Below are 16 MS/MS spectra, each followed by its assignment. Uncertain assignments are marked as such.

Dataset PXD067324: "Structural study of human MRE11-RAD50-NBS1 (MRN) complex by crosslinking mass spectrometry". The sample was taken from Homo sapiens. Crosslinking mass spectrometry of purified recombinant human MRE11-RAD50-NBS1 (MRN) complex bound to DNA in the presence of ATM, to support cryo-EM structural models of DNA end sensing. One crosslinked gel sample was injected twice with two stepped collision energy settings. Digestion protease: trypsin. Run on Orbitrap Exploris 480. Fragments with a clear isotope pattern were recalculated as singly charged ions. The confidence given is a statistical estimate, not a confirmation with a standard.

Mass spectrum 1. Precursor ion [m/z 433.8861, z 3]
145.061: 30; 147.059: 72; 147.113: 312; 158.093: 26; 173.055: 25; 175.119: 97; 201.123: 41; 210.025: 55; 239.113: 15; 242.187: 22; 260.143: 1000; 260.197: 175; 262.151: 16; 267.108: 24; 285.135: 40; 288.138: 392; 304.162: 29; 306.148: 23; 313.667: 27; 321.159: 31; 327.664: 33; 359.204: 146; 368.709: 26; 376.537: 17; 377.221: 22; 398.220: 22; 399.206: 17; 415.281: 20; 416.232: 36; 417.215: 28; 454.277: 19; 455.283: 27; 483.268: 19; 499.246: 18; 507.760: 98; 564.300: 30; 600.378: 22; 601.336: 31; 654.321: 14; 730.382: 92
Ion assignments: 175.119 (y1 +R), 262.151 (y2 +S), 359.204 (y3 +P), 601.336 (y5 +NK), 730.382 (y6 +E), 507.760 (y8++ +FH), 564.300 (y9++ +L), 376.537 (y9+++), 173.055 (b2 +GD), 158.093 (y1-NH3), 499.246 (y8-NH3++), 145.061 (a2)
Proposed peptide: GDLFHENKPSR (confidence 0.99)
Modified residues: none; Error: -0.2 ppm; Intensity explained: 20%; Cleavages seen: 7 of 10

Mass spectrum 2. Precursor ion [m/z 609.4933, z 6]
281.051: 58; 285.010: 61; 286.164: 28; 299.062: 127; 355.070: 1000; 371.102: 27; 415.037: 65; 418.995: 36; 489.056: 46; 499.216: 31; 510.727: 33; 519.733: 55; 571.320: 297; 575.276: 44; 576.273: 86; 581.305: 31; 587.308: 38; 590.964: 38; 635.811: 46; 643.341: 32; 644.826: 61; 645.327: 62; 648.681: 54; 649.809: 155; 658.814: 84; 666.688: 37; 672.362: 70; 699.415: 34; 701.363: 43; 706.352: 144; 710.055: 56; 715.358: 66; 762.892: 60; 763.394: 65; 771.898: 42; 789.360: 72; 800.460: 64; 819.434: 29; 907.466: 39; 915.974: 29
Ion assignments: -
Proposed peptide: unknown

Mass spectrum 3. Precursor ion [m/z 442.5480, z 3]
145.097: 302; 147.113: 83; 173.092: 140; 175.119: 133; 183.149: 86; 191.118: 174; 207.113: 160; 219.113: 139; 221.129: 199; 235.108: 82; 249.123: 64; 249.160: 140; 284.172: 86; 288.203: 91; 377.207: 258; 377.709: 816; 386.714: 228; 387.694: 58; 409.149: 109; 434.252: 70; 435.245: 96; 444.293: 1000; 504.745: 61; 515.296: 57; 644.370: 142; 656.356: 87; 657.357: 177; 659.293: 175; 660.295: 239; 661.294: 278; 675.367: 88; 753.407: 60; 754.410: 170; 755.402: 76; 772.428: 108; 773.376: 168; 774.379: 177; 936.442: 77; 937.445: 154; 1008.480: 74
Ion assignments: 147.113 (y1 +K), 284.172 (y2 +H), 659.293 (y5 +SNC[Propionamide]), 173.092 (b2 +AT), 145.097 (a2)
Proposed peptide: ATFAYISNC[Propionamide]HK (confidence 0.40); else none of these (confidence 0.60)

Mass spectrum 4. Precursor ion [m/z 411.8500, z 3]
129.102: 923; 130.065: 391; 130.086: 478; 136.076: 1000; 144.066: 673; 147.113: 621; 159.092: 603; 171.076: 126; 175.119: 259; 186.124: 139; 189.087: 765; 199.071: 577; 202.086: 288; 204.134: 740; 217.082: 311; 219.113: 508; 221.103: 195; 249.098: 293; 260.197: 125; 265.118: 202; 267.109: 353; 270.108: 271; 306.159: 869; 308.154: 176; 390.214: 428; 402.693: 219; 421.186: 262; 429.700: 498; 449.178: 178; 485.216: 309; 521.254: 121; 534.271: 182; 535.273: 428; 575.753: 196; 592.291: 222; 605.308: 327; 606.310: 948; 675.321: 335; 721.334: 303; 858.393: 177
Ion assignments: 147.113 (y1 +K), 204.134 (y2 +G), 390.214 (y3 +W), 521.254 (y4 +M), 592.291 (y5 +A), 721.334 (y6 +E), 858.393 (y7 +H), 429.700 (y7++), 485.216 (y8++ +E[Dehydrated]), 265.118 (b2 +TY), 129.102 (y1-H2O), 130.086 (y1-NH3), 186.124 (y2-H2O), 421.186 (y7-NH3++), 449.178 (int E[Dehydrated]HEA), 136.076 (imm Y), 159.092 (imm W)
Proposed peptide: TYE[Dehydrated]HEAMWGK (confidence 0.80); else T[Dehydrated]YEHEAMWGK (confidence 0.10)
Too few site-determining ions to place the modification firmly.

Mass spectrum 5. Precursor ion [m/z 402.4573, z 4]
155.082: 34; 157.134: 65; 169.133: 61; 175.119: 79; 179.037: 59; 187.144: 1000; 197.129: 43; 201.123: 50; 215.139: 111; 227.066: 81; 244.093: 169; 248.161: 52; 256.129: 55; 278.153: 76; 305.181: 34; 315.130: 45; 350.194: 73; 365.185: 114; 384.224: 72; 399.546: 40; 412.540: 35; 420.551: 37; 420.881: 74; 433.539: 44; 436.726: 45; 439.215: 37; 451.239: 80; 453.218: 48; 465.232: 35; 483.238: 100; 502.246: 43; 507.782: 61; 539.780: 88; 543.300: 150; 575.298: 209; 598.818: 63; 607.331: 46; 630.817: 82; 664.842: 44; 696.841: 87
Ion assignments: 278.153 (y2 +MK), 365.185 (y3 +S), 502.246 (y4 +H), 483.238 (y7++ +MK[Carbamidomethyl]F), 539.780 (y8++ +I), 575.298 (y9++ +A), 696.841 (y11++ +DQ), 215.139 (b2 +TL), 630.817 (y10-NH3++), 197.129 (b2-H2O), 187.144 (a2), 244.093 (int DQ), 315.130 (int DQA)
Proposed peptide: TLDQAIMK[Carbamidomethyl]FHSMK (confidence 0.45); else TLDQAIM[Carbamidomethyl]KFHSMK (confidence 0.25); else none of these (confidence 0.30)
Too few site-determining ions to place the modification firmly.

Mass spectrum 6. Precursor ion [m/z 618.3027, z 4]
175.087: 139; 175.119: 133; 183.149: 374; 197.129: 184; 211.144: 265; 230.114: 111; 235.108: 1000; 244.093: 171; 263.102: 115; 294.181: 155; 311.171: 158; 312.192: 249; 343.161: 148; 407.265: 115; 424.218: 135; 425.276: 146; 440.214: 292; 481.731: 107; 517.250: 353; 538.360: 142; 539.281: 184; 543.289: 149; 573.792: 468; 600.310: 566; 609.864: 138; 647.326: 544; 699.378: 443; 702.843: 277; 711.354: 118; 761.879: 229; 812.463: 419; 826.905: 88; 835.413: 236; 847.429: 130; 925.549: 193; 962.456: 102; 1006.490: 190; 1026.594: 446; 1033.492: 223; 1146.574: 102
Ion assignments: 175.119 (y1 +R), 847.429 (y6), 424.218 (y6++), 962.456 (y7 +D), 481.731 (y7++), 1033.492 (y8 +A), 517.250 (y8++), 1146.574 (y9 +L), 573.792 (y9++), 647.326 (y10++ +F), 711.354 (y11++ +Q), 761.879 (y12++ +T), 835.413 (y13++ +F), 1006.490 (y16++ +NEV), 263.102 (b2 +DF), 702.843 (y11-NH3++), 826.905 (y13-NH3++), 235.108 (a2), 197.129 (int PV), 230.114 (int TQ), 244.093 (int NE), 311.171 (int PVN), 343.161 (int VNE), 440.214 (int PVNE), 539.281 (int PVNEV)
Proposed peptide: DFPVNEVFTQFLADNHH[Carbamidomethyl]QVR (confidence 0.35); else DFPVNEVFTQFLADNH[Carbamidomethyl]HQVR (confidence 0.35); else none of these (confidence 0.30)
Too few site-determining ions to place the modification firmly.

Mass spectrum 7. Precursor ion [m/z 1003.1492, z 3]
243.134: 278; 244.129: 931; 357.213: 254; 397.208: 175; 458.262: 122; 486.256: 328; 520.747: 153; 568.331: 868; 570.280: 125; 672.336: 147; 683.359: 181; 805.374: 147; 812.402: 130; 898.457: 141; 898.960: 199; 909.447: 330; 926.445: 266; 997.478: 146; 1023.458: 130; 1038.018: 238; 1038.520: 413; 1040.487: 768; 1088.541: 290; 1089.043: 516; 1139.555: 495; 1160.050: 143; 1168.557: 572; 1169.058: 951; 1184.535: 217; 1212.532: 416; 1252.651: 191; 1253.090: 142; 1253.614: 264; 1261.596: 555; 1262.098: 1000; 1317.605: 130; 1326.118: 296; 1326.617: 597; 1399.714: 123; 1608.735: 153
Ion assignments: 568.331 (y5), 683.359 (y6 +D), 812.402 (y7 +E), 926.445 (y8 +N), 1040.487 (y9 +N), 520.747 (y9++), 1139.555 (y10 +V), 570.280 (y10++), 1399.714 (y12 +FL), 909.447 (y16++), 1038.018 (y19++ +GTV), 1088.541 (y20++ +T), 1168.557 (y21++ +C[Carbamidomethyl]), 1261.596 (y22++ +W), 1326.118 (y23++ +E), 244.129 (b3 +SGV), 357.213 (b4 +L), 486.256 (b5 +E), 672.336 (b6 +W), 1608.735 (b15), 1023.458 (y9-NH3), 1160.050 (y21-NH3++), 1253.090 (y22-NH3++), 1317.605 (y23-NH3++), 458.262 (a5), 997.478 (prec-NH3+++), 243.134 (int LE), 1038.520 (y19++ iso1), 1089.043 (y20++ iso1), 1169.058 (y21++ iso1), 1262.098 (y22++ iso1), 1326.617 (y23++ iso1)
Proposed peptide: SGVLEWC[Carbamidomethyl]TGTVPIGEFLVNNEDGAHKR with a sodium ion in place of a proton (+21.982 Da) (unlocalised) (confidence 0.90)

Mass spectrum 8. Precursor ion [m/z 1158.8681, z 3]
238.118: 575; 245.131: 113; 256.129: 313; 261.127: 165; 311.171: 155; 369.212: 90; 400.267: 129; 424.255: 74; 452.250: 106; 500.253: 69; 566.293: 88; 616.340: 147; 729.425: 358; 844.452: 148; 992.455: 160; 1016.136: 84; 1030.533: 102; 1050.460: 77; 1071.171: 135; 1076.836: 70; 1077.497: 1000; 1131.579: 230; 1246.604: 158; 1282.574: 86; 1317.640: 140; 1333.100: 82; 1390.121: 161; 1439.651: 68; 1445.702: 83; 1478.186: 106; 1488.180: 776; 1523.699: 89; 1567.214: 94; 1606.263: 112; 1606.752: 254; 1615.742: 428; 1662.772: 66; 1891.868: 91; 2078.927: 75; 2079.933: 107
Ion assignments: 400.267 (y3 +RPK), 616.340 (y5 +SE), 729.425 (y6 +L), 844.452 (y7 +D), 1030.533 (y8 +W), 1131.579 (y9 +T), 566.293 (y9++), 1246.604 (y10 +D), 1317.640 (y11 +A), 1445.702 (y12 +Q), 1891.868 (y16), 1050.460 (y18++ +AD[Cation:Na]), 1282.574 (y22++), 1333.100 (y23++ +T), 1390.121 (y24++ +N), 1439.651 (y25++ +V), 1488.180 (y26++ +P), 1523.699 (y27++ +A), 1567.214 (y28++ +S), 1615.742 (y29++ +P), 1077.497 (y29+++), 245.131 (b2 +LM), 500.253 (b5 +PSA), 238.118 (int PSA-H2O), 256.129 (int PSA), 311.171 (int PVN), 452.250 (int PSAPV)
Proposed peptide: LMPSAPVNTTTYVADTESEQADTWDLSERPK with a sodium ion in place of a proton (+21.982 Da); the site is not settled (confidence 0.90)

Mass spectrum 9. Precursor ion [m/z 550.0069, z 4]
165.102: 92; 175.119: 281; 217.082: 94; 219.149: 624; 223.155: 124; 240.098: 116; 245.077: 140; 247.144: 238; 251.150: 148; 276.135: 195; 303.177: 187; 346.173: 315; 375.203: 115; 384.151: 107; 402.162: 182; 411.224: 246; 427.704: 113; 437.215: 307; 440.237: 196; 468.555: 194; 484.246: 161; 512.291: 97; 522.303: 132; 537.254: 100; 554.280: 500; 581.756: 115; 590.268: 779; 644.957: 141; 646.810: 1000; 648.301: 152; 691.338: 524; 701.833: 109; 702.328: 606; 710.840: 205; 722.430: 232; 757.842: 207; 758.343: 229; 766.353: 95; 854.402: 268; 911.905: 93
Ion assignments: 175.119 (y1 +R), 303.177 (y2 +Q), 440.237 (y3 +H), 554.280 (y4 +N), 691.338 (y5 +H), 346.173 (y5++), 854.402 (y6 +Y), 427.704 (y6++), 484.246 (y7++ +L), 590.268 (y9++ +N[Ammonia-loss]D), 646.810 (y10++ +L), 710.840 (y11++ +Q), 911.905 (y15++), 247.144 (b2 +VF), 375.203 (b3 +Q), 648.301 (b6 +GTD), 537.254 (y4-NH3), 581.756 (y9-NH3++), 701.833 (y11-H2O++), 702.328 (y11-NH3++), 766.353 (y12-H2O++), 219.149 (a2), 217.082 (int TD), 245.077 (int DE), 276.135 (int FQ), 402.162 (int QGTD)
Proposed peptide: VFQGTDEQLN[Ammonia-loss]DLYHNHQR (confidence 0.75); else none of these (confidence 0.25)

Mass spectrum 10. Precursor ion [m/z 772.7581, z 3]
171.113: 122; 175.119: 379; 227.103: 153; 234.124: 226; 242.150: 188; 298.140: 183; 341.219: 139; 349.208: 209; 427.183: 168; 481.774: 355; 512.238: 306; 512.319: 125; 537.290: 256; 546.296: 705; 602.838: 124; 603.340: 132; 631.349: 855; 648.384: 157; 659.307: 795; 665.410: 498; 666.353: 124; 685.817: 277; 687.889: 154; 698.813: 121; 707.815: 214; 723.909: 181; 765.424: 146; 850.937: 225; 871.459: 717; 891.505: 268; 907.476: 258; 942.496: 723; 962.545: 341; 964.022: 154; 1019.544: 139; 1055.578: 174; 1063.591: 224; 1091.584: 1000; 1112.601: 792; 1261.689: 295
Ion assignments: 349.208 (y3 +TTK), 512.238 (y4 +M[Dioxidation]), 659.307 (y5 +F), 871.459 (y7 +VI), 942.496 (y8 +A), 1055.578 (y9 +L), 1112.601 (y10 +G), 665.410 (b6), 891.505 (b8 +PE), 962.545 (b9 +A), 481.774 (b9++), 1091.584 (b10 +E), 546.296 (b10++), 602.838 (b11++ +I), 1261.689 (b12 +G), 631.349 (b12++), 687.889 (b13++ +L), 648.384 (b6-NH3), 537.290 (b10-H2O++), 1063.591 (a10), 171.113 (int GL), 227.103 (int PE), 242.150 (int GLA), 298.140 (int PEA), 341.219 (int GLAV), 427.183 (int PEAE), 603.340 (b11++ iso1)
Proposed peptide: QGLRPIPEAEIGLAVIFM[Dioxidation]TTK (confidence 0.90)
Modified residues: dioxidation on M18; Error: -1.5 ppm; Intensity explained: 80%; Cleavages seen: 11 of 20

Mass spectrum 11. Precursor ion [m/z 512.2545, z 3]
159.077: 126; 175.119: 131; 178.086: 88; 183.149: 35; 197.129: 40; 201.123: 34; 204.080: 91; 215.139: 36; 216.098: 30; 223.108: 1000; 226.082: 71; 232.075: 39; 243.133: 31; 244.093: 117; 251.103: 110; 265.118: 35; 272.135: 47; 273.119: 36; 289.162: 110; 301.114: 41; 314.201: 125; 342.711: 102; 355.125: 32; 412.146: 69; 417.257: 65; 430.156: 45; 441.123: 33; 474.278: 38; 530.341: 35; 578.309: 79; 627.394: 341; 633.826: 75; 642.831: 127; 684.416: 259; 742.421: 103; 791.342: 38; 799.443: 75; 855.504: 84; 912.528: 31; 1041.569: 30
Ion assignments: 175.119 (y1 +R), 289.162 (y2 +N), 417.257 (y3 +K), 530.341 (y4 +L), 627.394 (y5 +P), 314.201 (y5++), 742.421 (y6 +D), 855.504 (y7 +L), 1041.569 (y8 +E[Carbamidomethyl]), 578.309 (y9++ +N), 642.831 (y10++ +E), 251.103 (b2 +SY), 272.135 (y2-NH3), 633.826 (y10-H2O++), 223.108 (a2), 216.098 (int EN-CO), 226.082 (int EN-H2O), 244.093 (int EN), 273.119 (int NE[Carbamidomethyl]-CO), 301.114 (int NE[Carbamidomethyl]), 412.146 (int ENE[Carbamidomethyl]-H2O), 430.156 (int ENE[Carbamidomethyl])
Proposed peptide: SYENE[Carbamidomethyl]LDPLKNR (confidence 0.50); else SYENELD[Carbamidomethyl]PLKNR (confidence 0.15); else none of these (confidence 0.35)
Too few site-determining ions to place the modification firmly.

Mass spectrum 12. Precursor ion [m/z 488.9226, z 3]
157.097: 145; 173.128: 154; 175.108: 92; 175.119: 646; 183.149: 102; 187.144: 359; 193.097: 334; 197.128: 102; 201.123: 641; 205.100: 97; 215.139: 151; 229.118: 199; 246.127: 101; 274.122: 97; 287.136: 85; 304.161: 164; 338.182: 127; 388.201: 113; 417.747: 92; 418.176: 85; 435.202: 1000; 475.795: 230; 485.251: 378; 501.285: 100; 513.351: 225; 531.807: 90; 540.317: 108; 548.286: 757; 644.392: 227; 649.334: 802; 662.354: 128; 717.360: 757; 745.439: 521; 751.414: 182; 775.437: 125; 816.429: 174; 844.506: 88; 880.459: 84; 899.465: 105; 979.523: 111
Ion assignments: 175.119 (y1 +R), 304.161 (y2 +E), 435.202 (y3 +M), 548.286 (y4 +I), 649.334 (y5 +T), 388.201 (b3 +KVC[Carbamidomethyl]), 501.285 (b4 +L), 717.360 (b6 +TD), 816.429 (b7 +V), 287.136 (y2-NH3), 418.176 (y3-NH3), 899.465 (b8-H2O), 173.128 (int VT-CO), 187.144 (int LT-CO), 197.128 (int LT-H2O), 201.123 (int VT), 215.139 (int LT), 246.127 (int C[Carbamidomethyl]L-CO), 274.122 (int C[Carbamidomethyl]L)
Proposed peptide: KVC[Carbamidomethyl]LTDVTIMER (confidence 0.99)
Modified residues: carbamidomethylation on C3; Error: -1.1 ppm; Intensity explained: 63%; Cleavages seen: 8 of 11

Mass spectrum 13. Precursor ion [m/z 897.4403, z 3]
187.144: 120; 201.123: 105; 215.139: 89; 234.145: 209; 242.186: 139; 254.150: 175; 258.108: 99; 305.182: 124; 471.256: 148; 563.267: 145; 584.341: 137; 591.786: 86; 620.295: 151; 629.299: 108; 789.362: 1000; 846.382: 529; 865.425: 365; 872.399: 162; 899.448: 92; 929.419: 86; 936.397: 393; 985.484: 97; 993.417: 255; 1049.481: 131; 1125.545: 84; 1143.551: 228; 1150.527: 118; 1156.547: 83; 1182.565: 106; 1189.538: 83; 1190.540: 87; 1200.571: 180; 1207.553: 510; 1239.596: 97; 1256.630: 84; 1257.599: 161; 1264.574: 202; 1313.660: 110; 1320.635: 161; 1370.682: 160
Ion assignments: 305.182 (y3 +SAK), 563.267 (y5 +EE), 789.362 (y7 +PE), 936.397 (y8 +M[Oxidation]), 1049.481 (y9 +I), 1150.527 (y10 +T), 1207.553 (y11 +G), 1320.635 (y12 +L), 242.186 (b2 +LK), 471.256 (b4 +ND), 584.341 (b5 +I), 899.448 (b7 +E[Carbamidomethyl]E), 1156.547 (b9 +QE), 1257.599 (b10 +T), 629.299 (b10++), 1370.682 (b11 +L), 201.123 (y2-NH3), 872.399 (y8-CH4SO), 985.484 (y9-CH4SO), 1143.551 (y11-CH4SO), 1189.538 (y11-H2O), 1256.630 (y12-CH4SO), 1239.596 (b10-H2O), 620.295 (b10-H2O++), 187.144 (int TL-CO), 215.139 (int TL), 258.108 (int EQ), 1190.540 (y11-H2O iso1)
Proposed peptide: LKNDIE[Carbamidomethyl]EQETLLGTIM[Oxidation]PEEESAK (confidence 0.35); else LKNDIEE[Carbamidomethyl]QETLLGTIM[Oxidation]PEEESAK (confidence 0.35); else none of these (confidence 0.30)
Too few site-determining ions to place the modification firmly.

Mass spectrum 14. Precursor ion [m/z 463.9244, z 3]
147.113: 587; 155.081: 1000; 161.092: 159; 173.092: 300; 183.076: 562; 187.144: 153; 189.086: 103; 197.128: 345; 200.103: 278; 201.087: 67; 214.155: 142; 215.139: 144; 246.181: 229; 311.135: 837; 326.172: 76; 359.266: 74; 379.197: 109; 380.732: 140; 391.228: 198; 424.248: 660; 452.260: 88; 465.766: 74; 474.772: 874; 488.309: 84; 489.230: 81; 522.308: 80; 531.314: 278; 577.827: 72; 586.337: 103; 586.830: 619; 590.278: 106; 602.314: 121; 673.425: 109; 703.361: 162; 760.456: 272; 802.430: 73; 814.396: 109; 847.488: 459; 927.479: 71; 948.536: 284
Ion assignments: 147.113 (y1 +K), 246.181 (y2 +V), 359.266 (y3 +I), 488.309 (y4 +E), 673.425 (y5 +K[Carbamidomethyl]), 760.456 (y6 +S), 380.732 (y6++), 847.488 (y7 +S), 424.248 (y7++), 948.536 (y8 +T), 474.772 (y8++), 531.314 (y9++ +L), 201.087 (b2 +EA), 465.766 (y8-H2O++), 522.308 (y9-H2O++), 586.337 (y10-H2O++), 586.830 (y10-NH3++), 183.076 (b2-H2O), 311.135 (b3-H2O), 173.092 (a2), 161.092 (int TS-CO), 187.144 (int LT-CO), 189.086 (int TS), 197.128 (int LT-H2O), 200.103 (int AQ), 215.139 (int LT), 489.230 (int SSK[Carbamidomethyl]E)
Proposed peptide: EAQLTSSK[Carbamidomethyl]EIVK (confidence 0.90)
Modified residues: carbamidomethylation on K8; Error: +0.2 ppm; Intensity explained: 77%; Cleavages seen: 10 of 11

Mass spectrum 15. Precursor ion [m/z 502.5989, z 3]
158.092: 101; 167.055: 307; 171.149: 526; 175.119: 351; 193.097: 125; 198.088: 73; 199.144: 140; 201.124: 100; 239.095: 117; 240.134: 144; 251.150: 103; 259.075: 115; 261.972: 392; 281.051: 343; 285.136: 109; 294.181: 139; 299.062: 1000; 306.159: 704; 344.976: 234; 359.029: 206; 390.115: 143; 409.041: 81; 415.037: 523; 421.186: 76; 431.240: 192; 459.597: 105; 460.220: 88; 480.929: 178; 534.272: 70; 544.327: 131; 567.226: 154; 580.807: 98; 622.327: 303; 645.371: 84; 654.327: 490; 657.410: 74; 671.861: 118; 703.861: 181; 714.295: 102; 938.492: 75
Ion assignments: 175.119 (y1 +R), 306.159 (y2 +M), 421.186 (y3 +D), 534.272 (y4 +L), 654.327 (y11++), 703.861 (y12++ +V), 199.144 (b2 +VV), 158.092 (y1-NH3), 171.149 (a2)
Proposed peptide: VVMLK[Carbamidomethyl]GDTALDMR (confidence 0.50); else VVM[Carbamidomethyl]LKGDTALDMR (confidence 0.15); else VVMLKGD[Carbamidomethyl]TALDMR (confidence 0.10); else none of these (confidence 0.25)
Too few site-determining ions to place the modification firmly.

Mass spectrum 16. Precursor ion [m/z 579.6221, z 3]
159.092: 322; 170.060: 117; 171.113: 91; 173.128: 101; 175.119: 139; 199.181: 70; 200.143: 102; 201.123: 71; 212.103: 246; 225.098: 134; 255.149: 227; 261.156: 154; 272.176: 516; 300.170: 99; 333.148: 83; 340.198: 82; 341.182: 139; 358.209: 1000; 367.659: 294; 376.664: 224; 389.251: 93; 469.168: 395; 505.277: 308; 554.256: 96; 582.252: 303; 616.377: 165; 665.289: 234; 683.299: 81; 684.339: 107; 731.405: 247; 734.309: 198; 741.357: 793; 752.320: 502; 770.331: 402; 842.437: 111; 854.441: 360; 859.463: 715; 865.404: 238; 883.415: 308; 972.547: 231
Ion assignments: -
Proposed peptide: none found